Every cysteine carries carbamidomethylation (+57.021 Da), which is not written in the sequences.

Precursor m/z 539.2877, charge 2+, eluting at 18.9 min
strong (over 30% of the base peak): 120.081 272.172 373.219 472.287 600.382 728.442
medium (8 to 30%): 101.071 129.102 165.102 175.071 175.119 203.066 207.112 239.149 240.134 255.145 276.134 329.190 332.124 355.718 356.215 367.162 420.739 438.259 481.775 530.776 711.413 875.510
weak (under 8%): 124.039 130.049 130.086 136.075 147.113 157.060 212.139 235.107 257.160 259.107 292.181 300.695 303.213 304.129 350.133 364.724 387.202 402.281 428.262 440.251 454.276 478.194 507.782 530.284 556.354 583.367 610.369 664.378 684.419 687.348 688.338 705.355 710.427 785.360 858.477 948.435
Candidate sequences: {"DSFQKVTPR": "99%"}
Molecular formula: C47H76N14O15; Calculated mass: 1076.5615 Da; Bond coverage: 8 of 8; Neutral mass: 1076.561 Da
Peak assignments: [(175.119, "y1+"), (272.172, "y2+"), (373.219, "y3+"), (472.287, "y4+"), (600.382, "y5+"), (300.695, "y5++"), (728.442, "y6+"), (364.724, "y6++"), (875.510, "y7+"), (438.259, "y7++"), (481.775, "y8++"), (203.066, "b2+"), (350.133, "b3+"), (478.194, "b4+"), (705.355, "b6+"), (255.145, "y2-NH3+"), (454.276, "y4-H2O+"), (292.181, "y5-NH3++"), (710.427, "y6-H2O+"), (711.413, "y6-NH3+"), (355.718, "y6-H2O++"), (356.215, "y6-NH3++"), (858.477, "y7-NH3+"), (332.124, "b3-H2O+"), (687.348, "b6-H2O+"), (175.071, "a2+"), (530.284, "precursor-H2O++"), (530.776, "precursor-NH3++"), (207.112, "int(SF-CO)"), (235.107, "int(SF)"), (257.160, "int(QK)"), (276.134, "int(FQ)"), (101.071, "immonium Q"), (120.081, "immonium F")]

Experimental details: Sample conditions: run type: standard. Fragmentation: HCD. Material: synthetic peptides.